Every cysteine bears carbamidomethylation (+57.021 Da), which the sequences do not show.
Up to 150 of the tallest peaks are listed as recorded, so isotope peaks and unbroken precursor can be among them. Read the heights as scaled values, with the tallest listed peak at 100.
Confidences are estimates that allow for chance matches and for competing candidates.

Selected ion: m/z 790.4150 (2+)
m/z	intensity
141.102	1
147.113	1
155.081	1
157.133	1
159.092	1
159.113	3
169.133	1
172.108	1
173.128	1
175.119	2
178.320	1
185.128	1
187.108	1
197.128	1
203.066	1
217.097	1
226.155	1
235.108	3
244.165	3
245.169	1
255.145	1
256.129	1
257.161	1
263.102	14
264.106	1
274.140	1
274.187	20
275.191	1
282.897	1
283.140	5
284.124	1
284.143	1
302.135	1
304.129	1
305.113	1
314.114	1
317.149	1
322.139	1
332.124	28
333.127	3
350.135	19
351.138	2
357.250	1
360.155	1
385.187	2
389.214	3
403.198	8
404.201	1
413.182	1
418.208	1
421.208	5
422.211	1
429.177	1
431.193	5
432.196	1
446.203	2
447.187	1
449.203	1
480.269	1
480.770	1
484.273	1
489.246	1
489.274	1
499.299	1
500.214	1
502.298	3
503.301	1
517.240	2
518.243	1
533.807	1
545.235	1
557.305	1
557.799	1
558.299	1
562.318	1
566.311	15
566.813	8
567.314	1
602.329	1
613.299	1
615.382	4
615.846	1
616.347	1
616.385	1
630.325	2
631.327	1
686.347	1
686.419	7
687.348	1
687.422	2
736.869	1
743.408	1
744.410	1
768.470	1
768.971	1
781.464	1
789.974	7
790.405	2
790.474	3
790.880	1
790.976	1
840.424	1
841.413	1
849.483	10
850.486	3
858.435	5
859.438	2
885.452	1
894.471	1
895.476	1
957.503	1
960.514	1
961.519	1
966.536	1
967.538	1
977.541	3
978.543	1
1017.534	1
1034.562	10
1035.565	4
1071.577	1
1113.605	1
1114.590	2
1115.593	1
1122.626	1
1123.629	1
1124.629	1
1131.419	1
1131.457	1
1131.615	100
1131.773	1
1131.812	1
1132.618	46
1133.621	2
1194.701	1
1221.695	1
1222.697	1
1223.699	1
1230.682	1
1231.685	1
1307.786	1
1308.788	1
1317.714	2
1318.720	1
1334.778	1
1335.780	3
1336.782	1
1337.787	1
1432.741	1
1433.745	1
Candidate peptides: {"FDSVPGQYALLDVR": "90%"}
Modifications: none
Molecular formula: C72H110N18O22
Precursor error: +7.1 ppm
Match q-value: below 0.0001
Measured neutral mass: 1578.815 Da
Order taken from the database: none
Peak labels:
155.08	internal-PG
157.13	internal-AL-CO
159.11	internal-SV-CO
169.13	internal-VP-CO
175.12	y1+
185.13	internal-AL
187.11	internal-SV
197.13	internal-VP
203.07	internal-DS
235.11	a2+
257.16	y2-NH3+
263.10	b2+
264.11	b2+ iso1
274.19	y2+
275.19	y2+ iso1
283.14	internal-PGQ
284.12	internal-DSV-H2O
284.14	internal-PGQ iso1
302.14	internal-DSV
322.14	a3+
332.12	b3-H2O+
333.13	b3-H2O+ iso1
350.14	b3+
351.14	b3+ iso1
389.21	y3+
421.21	a4+
422.21	a4+ iso1
431.19	b4-H2O+
432.20	b4-H2O+ iso1
446.20	internal-PGQY
449.20	b4+
480.27	y8-H2O++
480.77	y8-H2O++ iso1
489.27	y8++
502.30	y4+
503.30	y4+ iso1
517.24	internal-PGQYA
518.24	internal-PGQYA iso1
557.31	y10-H2O++
557.80	y10-NH3++
558.30	y10-NH3++ iso1
566.31	y10++
566.81	y10++ iso1
567.31	y10++ iso2
615.38	y5+
615.85	y11++
616.35	y11++ iso1
616.39	y5+ iso1
630.33	internal-PGQYAL
631.33	internal-PGQYAL iso1
686.42	y6+
687.42	y6+ iso1
790.41	parent++
849.48	y7+
850.49	y7+ iso1
960.51	y8-NH3+
961.52	y8-NH3+ iso1
977.54	y8+
978.54	y8+ iso1
1017.53	y9-NH3+
1034.56	y9+
1035.57	y9+ iso1
1113.61	y10-H2O+
1114.59	y10-NH3+
1115.59	y10-NH3+ iso1
1131.62	y10+
1132.62	y10+ iso1
1133.62	y10+ iso2
1230.68	y11+
1231.69	y11+ iso1
1317.71	y12+
1318.72	y12+ iso1
1432.74	y13+
1433.75	y13+ iso1

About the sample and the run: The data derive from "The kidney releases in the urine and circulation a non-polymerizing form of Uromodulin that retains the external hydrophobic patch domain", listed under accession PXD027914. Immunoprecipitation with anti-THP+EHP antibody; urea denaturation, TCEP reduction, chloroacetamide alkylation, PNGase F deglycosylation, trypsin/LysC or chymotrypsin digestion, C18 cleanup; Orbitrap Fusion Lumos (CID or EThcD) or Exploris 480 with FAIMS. Enzyme used for proteolysis: trypsin. Precursors were fragmented using HCD.